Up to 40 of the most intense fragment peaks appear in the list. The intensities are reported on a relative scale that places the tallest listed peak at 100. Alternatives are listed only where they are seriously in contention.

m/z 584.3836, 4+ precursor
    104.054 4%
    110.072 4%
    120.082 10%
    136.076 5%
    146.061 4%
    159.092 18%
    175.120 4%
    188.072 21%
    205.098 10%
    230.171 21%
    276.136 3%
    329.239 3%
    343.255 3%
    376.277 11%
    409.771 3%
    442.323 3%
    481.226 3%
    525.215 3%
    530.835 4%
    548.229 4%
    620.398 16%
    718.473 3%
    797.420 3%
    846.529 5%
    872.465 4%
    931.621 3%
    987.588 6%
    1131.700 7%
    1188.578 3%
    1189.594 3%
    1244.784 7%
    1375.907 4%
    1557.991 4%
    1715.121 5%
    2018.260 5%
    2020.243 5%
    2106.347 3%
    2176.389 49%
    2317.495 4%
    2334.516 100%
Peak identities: 376.28 = y1 +K[TMT6plex] | 620.40 = y3 +PF | 1375.91 = y8 | 718.47 = b2 +[TMT6plex]-MK[TMT6plex] | 846.53 = b3 +Q | 530.84 = b5++ +IT | 1131.70 = b6 +A | 1244.78 = b7 +I | 1715.12 = b9 +IK[TMT6plex] | 2334.52 = precursor | 104.05 = imm(M) | 120.08 = imm(F) | 230.17 = cleaved tag
Possible peptides:
1. [TMT6plex]-MK[TMT6plex]QITAIIK[TMT6plex]PFK[TMT6plex] - 99%
Modifications: a TMT 6/10/11-plex tag on the N-terminus, a TMT 6/10/11-plex tag on K2, a TMT 6/10/11-plex tag on K9 and a TMT 6/10/11-plex tag on K12
Theoretical neutral mass: 2333.5044 Da
Precursor error: +0.4 ppm
Bonds covered: 8 of 11
Protein match: Nitrogen regulatory protein PII (glnK, Q0KDM3)
Residues: 1-12
Taxon: Cupriavidus necator
Observed mass: 2333.505 Da
Stretches of unproven order: M1-K2, I8-K9, P10-F11

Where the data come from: The sample comes from Cupriavidus necator H16. Conditions of this sample: strain: H16; material: cells. The protein sample was treated with trypsin for digestion. Data acquired on Q Exactive. Fragment m/z values are singly charged equivalents where a charge could be assigned, and as recorded otherwise.